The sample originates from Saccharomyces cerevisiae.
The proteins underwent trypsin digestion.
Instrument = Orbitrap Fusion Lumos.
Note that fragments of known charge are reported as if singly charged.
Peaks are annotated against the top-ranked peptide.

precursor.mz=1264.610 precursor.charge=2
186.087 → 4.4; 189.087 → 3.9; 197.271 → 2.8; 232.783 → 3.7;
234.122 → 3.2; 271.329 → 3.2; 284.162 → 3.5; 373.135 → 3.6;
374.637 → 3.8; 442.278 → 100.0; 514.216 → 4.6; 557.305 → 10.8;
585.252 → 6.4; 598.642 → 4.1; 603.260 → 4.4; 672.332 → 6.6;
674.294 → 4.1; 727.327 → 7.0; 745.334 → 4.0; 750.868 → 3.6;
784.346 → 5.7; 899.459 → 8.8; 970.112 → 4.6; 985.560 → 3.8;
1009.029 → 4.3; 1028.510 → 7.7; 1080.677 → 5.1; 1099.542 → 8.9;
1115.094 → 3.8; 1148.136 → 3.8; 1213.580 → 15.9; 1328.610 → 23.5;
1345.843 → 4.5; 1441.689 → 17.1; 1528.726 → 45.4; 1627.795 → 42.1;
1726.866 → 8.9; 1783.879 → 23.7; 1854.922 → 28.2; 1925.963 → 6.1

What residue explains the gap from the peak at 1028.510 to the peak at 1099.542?
Gap: 71.032 | Match: alanine (A) | Residue mass: 71.037

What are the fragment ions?
442.278 is y4, 557.305 is y5, 672.332 is y6, 899.459 is y8, 1028.510 is y9, 1099.542 is y10, 1213.580 is y11, 1328.610 is y12, 1441.689 is y13, 1528.726 is y14, 1627.795 is y15, 1726.866 is y16, 1783.879 is y17, 1854.922 is y18, 1925.963 is y19, 189.087 is b2, 603.260 is b6, 674.294 is b7, 745.334 is b8, 284.162 is b3-H2O, 514.216 is b5-H2O, 585.252 is b6-H2O, 727.327 is b8-H2O, 784.346 is b9-H2O, 186.087 is internal NA, 373.135 is internal DDAA

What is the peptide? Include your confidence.
TSIDDAAAGVVSIDNAENIDDPAVR 0.99